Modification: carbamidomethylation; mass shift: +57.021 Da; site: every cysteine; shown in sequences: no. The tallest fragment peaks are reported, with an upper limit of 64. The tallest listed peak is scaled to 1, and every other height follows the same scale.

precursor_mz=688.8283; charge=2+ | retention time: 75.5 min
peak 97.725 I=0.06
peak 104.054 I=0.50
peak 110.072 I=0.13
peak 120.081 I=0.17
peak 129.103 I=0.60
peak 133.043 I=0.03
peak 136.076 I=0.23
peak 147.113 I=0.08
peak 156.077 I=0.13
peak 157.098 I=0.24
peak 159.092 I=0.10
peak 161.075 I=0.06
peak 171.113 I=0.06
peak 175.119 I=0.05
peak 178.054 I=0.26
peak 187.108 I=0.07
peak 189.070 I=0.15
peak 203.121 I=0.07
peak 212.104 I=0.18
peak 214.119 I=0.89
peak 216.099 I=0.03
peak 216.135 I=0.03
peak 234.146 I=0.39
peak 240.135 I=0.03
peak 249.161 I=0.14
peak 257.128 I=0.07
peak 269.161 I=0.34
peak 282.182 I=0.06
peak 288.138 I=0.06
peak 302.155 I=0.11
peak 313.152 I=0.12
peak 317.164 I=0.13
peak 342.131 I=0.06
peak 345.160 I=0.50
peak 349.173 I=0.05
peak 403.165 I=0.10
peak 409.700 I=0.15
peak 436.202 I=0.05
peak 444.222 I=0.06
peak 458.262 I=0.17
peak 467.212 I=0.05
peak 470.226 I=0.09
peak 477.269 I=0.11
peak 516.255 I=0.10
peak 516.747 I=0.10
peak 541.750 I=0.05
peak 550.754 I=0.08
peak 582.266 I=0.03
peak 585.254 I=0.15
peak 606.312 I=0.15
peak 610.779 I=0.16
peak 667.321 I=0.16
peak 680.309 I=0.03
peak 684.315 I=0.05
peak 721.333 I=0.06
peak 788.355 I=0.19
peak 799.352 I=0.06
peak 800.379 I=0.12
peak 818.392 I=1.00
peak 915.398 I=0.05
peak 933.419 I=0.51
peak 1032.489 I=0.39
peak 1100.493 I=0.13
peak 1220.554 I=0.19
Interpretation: [+43.0058]-LGMVDPDEKDSK (fairly confident)
Modified residues: carbamylation on the N-terminus
Formula: C56H93N15O23S
Precursor mass error: +9.5 ppm
Intensity explained: 66%
Backbone bonds with an ion: 11 of 11
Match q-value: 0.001
Protein match: Thioredoxin domain-containing protein (NEMVEDRAFT_v1g234225, A7RMT9)
Location: 113-124
Taxon: Nematostella vectensis
Precursor neutral mass: 1375.642 Da
Residues the ladder does not order: none
Peak labels: M immonium 104.054, a1 129.103, y1 147.113, b1 157.098, int(GM-CO) 161.075, int(GM) 189.070, b2 214.119, y2-H2O 216.135, y2 234.146, int(GMV) 288.138, a3 317.164, int(PDE) 342.131, b3 345.160, y3 349.173, int(GMVD) 403.165, y7++ 409.700, y8++ 467.212, int(PDEK) 470.226, y4 477.269, y9++ 516.747, y10++ 582.266, int(PDEKD) 585.254, y5 606.312, y11++ 610.779, precursor-NH3++ 680.309, y6 721.333, y7-H2O 800.379, y7 818.392, y8 933.419, y9 1032.489, y11 1220.554

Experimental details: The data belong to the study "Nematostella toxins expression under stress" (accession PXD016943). The sample was sourced from Nematostella vectensis. The sample: material: whole polyps (3 females pooled); strain: North Carolina population; treatment: control (20 °C, normal conditions). The proteins underwent trypsin digestion. For these measurements the instrument was Q Exactive and fragmentation was done by HCD.